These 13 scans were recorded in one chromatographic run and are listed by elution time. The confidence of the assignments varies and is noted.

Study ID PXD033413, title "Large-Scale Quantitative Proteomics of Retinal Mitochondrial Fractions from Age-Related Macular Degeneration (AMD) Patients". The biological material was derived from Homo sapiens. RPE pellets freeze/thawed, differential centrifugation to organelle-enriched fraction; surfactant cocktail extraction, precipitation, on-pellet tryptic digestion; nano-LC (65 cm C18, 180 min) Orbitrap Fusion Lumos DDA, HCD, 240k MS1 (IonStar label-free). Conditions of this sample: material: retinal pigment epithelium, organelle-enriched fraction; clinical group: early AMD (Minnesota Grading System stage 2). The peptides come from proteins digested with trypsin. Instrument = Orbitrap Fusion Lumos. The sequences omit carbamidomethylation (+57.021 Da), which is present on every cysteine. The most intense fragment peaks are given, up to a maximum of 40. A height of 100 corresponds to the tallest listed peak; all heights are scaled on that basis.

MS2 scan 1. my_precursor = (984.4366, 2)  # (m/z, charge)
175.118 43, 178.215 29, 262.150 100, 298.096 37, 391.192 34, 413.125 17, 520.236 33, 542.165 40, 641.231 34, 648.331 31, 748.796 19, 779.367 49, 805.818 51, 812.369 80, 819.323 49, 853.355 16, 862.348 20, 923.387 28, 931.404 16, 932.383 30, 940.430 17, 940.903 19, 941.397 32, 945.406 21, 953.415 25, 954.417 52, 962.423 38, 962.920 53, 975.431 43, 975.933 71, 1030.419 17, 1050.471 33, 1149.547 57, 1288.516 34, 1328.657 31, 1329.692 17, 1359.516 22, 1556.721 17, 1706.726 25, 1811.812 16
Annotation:
ion	m/z
y1	175.118
y2	262.150
y3	391.192
y4	520.236
y5	648.331
y6	779.367
b8	819.323
p-H2O²⁺	975.431
p-NH3²⁺	975.933
y9	1149.547
b15	1706.726
Matches:
1) GTADVTHDLQEMKEESR, carrying a sodium ion in place of a proton (+21.982 Da) at an undetermined site (confidence 0.40)
2) anything else (confidence 0.60)
Neutral mass: 1966.859 Da

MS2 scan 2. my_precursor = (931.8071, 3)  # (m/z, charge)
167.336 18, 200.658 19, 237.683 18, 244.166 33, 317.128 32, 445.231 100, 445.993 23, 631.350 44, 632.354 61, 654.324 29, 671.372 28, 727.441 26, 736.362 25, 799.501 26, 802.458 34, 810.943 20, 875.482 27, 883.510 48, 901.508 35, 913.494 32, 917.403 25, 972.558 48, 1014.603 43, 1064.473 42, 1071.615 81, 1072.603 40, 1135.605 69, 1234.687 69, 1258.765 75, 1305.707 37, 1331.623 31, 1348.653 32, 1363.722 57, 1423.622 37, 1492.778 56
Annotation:
ion	m/z
y2	244.166
y16²⁺	810.943
y11	1072.603
b12	1331.623
Matches:
1) NSLEEFRPEASARAYGGSATIVN[Deamidated]KPK (confidence 0.45)
2) N[Deamidated]SLEEFRPEASARAYGGSATIVNKPK (confidence 0.15)
3) anything else (confidence 0.40)
Neutral mass: 2792.399 Da

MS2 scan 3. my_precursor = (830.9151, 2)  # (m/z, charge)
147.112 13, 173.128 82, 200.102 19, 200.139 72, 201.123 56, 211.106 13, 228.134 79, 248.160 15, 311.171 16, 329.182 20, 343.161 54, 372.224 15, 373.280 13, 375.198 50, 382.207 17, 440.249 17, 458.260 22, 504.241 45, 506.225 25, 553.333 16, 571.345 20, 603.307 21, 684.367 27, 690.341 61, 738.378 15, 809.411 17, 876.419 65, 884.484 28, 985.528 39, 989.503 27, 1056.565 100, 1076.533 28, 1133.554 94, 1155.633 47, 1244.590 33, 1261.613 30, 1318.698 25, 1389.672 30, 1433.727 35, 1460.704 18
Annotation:
ion	m/z
y1	147.112
a2	173.128
int AQ	200.102
b2	201.123
b4-H2O	311.171
b4	329.182
int VEGG	343.161
y4	375.198
b5-H2O	382.207
y5	504.241
y6	603.307
y7	690.341
y8	876.419
y9	989.503
y10	1076.533
y11	1133.554
y12-NH3	1244.590
y12	1261.613
y14	1389.672
y15	1460.704
Matches:
1) SLAGAQGSLWSVEGGNK (confidence 0.99)
Mass error: -3.6 ppm
Explained intensity: 55%
Bonds covered: 13 of 16
Taxon: Homo sapiens
Neutral mass: 1659.816 Da
Order not shown by the fragments: S1-L2, G14-N16

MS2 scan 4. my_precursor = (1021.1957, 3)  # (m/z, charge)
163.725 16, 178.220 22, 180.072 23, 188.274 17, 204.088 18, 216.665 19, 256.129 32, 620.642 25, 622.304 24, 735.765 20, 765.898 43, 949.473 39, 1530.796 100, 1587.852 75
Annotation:
ion	m/z
b13²⁺	765.898
b13	1530.796
Matches:
1) LIMHLIEEHSIVDPTYIEDFLLTYR picked at isotope +1 (confidence 0.55)
2) anything else (confidence 0.45)
Neutral mass: 3060.565 Da (M+1 peak)

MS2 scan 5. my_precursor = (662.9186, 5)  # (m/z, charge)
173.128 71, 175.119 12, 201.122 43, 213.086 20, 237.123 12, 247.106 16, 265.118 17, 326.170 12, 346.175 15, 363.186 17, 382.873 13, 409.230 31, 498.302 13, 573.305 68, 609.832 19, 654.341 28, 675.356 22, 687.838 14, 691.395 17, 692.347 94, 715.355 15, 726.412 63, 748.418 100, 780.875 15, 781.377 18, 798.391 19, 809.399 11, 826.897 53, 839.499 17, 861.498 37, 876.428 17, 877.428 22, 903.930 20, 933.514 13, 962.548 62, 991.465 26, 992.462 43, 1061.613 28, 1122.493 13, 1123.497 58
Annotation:
ion	m/z
y1	175.119
int DP	213.086
int PDL	326.170
y3	409.230
b4	498.302
y10²⁺	573.305
b11²⁺	609.832
b12²⁺	675.356
y12²⁺	687.838
y6	692.347
b6	726.412
y14²⁺	780.875
y14²⁺ isotope	781.377
b14²⁺	798.391
b15²⁺	826.897
b7	839.499
b17²⁺	903.930
y8	933.514
b21-H2O²⁺	1122.493
Matches:
1) LRDLLDIANGHMMDGPGENDPDLKPADHPR picked at isotope +1 (confidence 0.99)
Explained intensity: 45%
Bonds covered: 15 of 29
Taxon: Homo sapiens
Neutral mass: 3309.557 Da (M+1 peak)
Order not shown by the fragments: L1-L4, L5-D6, A8-H11, M13-D14, N19-D20, P21-D22, L23-K24, P25-D27, H28-P29

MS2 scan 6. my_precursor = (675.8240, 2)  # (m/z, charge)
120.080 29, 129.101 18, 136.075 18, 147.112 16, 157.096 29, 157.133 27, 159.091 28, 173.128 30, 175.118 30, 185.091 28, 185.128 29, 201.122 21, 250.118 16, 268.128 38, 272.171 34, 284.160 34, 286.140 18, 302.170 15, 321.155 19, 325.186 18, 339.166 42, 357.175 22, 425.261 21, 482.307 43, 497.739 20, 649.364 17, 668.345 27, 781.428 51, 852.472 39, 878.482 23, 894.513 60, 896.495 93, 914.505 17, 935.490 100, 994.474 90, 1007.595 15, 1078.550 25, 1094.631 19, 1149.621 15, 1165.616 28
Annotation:
ion	m/z
imm(F)	120.080
a2	157.096
y1	175.118
b2	185.091
b3-H2O	268.128
y2	272.171
b3	286.140
b4-H2O	339.166
b4	357.175
y4	482.307
y8²⁺	497.739
y8-H3PO4	896.495
y8	994.474
b11-H3PO4	1078.550
Matches:
1) SPTAPFTS[Phospho]PLPR (confidence 0.90)
2) SPTAPFT[Phospho]SPLPR (confidence 0.10)
Mass error: -3.4 ppm
Explained intensity: 43%
Bonds covered: 6 of 11
Taxon: Homo sapiens
Neutral mass: 1349.633 Da
Order not shown by the fragments: S1-P2, P5-S8, P9-L10

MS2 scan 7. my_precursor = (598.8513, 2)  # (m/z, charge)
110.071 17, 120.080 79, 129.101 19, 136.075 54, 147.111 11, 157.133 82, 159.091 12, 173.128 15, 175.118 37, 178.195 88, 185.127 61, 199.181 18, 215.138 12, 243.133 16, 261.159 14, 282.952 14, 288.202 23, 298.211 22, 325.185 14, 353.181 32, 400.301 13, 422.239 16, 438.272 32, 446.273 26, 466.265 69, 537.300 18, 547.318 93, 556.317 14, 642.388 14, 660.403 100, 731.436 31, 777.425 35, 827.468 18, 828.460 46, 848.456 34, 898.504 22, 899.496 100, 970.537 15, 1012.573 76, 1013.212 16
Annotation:
ion	m/z
a2	157.133
y1	175.118
b2	185.127
int LT	215.138
y2	288.202
b3	298.211
int LAN[Ammonia-loss]A	353.181
a5	438.272
y4	446.273
b5	466.265
b6	537.300
y5	547.318
y6-H2O	642.388
y6	660.403
y7	731.436
y8	828.460
y9	899.496
y10	1012.573
Matches:
1) ALLAN[Ammonia-loss]ALTSALR (confidence 0.75)
2) anything else (confidence 0.25)
Neutral mass: 1195.688 Da

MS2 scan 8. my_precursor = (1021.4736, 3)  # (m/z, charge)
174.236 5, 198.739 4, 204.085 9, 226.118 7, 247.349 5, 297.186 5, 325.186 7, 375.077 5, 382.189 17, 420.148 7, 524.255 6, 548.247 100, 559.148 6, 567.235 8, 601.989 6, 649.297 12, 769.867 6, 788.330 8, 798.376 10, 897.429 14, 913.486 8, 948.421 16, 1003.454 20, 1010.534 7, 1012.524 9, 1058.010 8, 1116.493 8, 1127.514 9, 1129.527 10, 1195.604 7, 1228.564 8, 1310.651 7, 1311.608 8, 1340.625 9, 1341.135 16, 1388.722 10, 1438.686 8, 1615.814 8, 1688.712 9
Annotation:
ion	m/z
b3	382.189
y6	798.376
y7	897.429
b8	948.421
y8	1010.534
y18²⁺	1058.010
b10	1116.493
y10	1195.604
y21²⁺	1228.564
y11	1310.651
y23²⁺	1341.135
Matches:
1) LMHPQPEDPAKESYQ[Deamidated]DANLVFEEFAR (confidence 0.50)
2) LMHPQPEDPAKESYQDAN[Deamidated]LVFEEFAR (confidence 0.20)
3) anything else (confidence 0.30)
Neutral mass: 3061.399 Da

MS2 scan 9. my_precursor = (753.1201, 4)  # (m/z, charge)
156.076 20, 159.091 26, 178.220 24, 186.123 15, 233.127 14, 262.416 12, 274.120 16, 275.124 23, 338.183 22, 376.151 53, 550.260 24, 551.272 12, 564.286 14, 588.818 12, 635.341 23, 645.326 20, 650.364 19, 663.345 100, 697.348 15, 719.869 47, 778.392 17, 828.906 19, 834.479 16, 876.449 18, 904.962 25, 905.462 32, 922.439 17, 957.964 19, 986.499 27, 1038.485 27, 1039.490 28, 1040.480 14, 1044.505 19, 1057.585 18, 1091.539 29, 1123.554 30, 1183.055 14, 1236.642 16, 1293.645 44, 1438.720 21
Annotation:
ion	m/z
y1	156.076
y2-H2O	275.124
b3	338.183
int PYD	376.151
b5	550.260
b6-H2O	645.326
b6	663.345
y12²⁺	719.869
y6	778.392
y15²⁺	876.449
y16²⁺	904.962
y16²⁺ isotope	905.462
y17²⁺	986.499
b9	1038.485
b9 isotope	1039.490
y9	1091.539
y12	1438.720
Matches:
1) HSLPDLPYDYGALEPHINAQIMQLHH (confidence 0.90)
Mass error: -3.0 ppm
Explained intensity: 56%
Bonds covered: 10 of 25
Taxon: Homo sapiens
Neutral mass: 3008.451 Da
Order not shown by the fragments: H1-L3, P4-D5, P7-D9, A12-E14, P15-I17, N18-Q20, I21-H25

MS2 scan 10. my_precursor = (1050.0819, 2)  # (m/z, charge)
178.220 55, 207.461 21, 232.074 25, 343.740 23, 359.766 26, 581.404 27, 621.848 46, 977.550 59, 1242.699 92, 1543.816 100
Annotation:
ion	m/z
y13²⁺	621.848
y10	977.550
y13	1242.699
y16	1543.816
Matches:
1) IIETVPGFPPAPPAPGAAQIR (confidence 0.60)
2) anything else (confidence 0.40)
Neutral mass: 2098.149 Da

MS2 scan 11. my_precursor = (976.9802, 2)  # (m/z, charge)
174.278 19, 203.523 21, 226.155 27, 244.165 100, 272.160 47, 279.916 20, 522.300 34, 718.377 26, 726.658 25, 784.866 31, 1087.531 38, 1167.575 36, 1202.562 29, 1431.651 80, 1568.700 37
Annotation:
ion	m/z
y2-H2O	226.155
y2	244.165
b3	272.160
b5	522.300
y14²⁺	784.866
y9	1087.531
b12	1167.575
y10	1202.562
y13	1431.651
y14	1568.700
Matches:
1) GLTLHGATN[Deamidated]GLMYMFTPK (confidence 0.90)
Mass error: -4.0 ppm
Explained intensity: 81%
Bonds covered: 7 of 17
Taxon: Homo sapiens
Neutral mass: 1951.946 Da
Order not shown by the fragments: G1-T3, G6-T8, G10-M12, Y13-T16, P17-K18

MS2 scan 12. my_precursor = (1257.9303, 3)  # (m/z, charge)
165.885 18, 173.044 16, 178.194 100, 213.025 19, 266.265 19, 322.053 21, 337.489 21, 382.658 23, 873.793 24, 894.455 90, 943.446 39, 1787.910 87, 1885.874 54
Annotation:
ion	m/z
y16²⁺	943.446
b16	1885.874
Matches:
1) AYM[Oxidation]ELVNNMLLTAELYLQWCDEATVGEITHAR picked at isotope +1 (confidence 0.30)
2) AYMELVNNM[Oxidation]LLTAELYLQWCDEATVGEITHAR picked at isotope +1 (confidence 0.30)
3) anything else (confidence 0.40)
Neutral mass: 3770.769 Da (M+1 peak)

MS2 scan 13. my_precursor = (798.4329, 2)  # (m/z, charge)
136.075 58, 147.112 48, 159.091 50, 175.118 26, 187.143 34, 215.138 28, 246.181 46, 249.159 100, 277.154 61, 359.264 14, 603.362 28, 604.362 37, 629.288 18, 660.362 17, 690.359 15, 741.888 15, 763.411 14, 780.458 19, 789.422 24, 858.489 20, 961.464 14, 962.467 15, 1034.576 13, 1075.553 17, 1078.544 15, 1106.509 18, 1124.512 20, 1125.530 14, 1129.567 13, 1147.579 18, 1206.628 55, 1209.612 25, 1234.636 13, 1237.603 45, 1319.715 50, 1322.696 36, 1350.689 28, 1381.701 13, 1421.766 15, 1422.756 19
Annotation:
ion	m/z
imm(Y)	136.075
y1	147.112
int LT-CO	187.143
int LT	215.138
y2	246.181
a2	249.159
b2	277.154
y3	359.264
y12²⁺	660.362
y13²⁺	741.888
p-H2O²⁺	789.422
y9	1034.576
b10-H2O	1106.509
b10	1124.512
y11	1206.628
a11	1209.612
b11	1237.603
y12	1319.715
a12	1322.696
b12	1350.689
Matches:
1) IYIGDDNPLTLIVK, carrying a sodium ion in place of a proton (+21.982 Da) at an undetermined site (confidence 0.90)
Taxon: Homo sapiens
Neutral mass: 1594.851 Da